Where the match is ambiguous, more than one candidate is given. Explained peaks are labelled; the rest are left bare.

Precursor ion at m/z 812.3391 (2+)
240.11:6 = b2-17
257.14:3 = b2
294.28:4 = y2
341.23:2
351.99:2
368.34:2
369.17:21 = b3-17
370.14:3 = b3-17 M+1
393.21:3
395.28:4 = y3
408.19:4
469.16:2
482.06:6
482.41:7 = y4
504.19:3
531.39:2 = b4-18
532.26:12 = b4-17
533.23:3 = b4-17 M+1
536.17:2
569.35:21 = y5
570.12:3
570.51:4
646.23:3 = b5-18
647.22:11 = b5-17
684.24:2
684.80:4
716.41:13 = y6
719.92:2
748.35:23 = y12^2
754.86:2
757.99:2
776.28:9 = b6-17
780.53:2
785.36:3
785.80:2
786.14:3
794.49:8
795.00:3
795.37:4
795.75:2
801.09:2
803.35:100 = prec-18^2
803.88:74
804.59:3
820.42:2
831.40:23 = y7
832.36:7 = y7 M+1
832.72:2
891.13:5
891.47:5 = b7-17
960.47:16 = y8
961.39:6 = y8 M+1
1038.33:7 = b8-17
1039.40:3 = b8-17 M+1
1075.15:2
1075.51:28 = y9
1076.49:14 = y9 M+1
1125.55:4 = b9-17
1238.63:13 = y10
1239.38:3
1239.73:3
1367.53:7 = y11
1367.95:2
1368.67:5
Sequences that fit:
1. QQEYDEDFSSTFK: confident
Mods: none; Calculated mass: 1622.6736 Da; Intensity explained: 69%

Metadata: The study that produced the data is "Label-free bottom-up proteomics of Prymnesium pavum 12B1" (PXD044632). The sample was taken from Prymnesium parvum. Recorded for this sample: strain: 12B1; material: lyophilized cell pellet; extract: tryptic peptides (urea/SDS lysate). For digestion, trypsin was used. Recorded with CID fragmentation (instrument: Orbitrap Fusion). The fragment scans are low resolution (about ±0.5 m/z).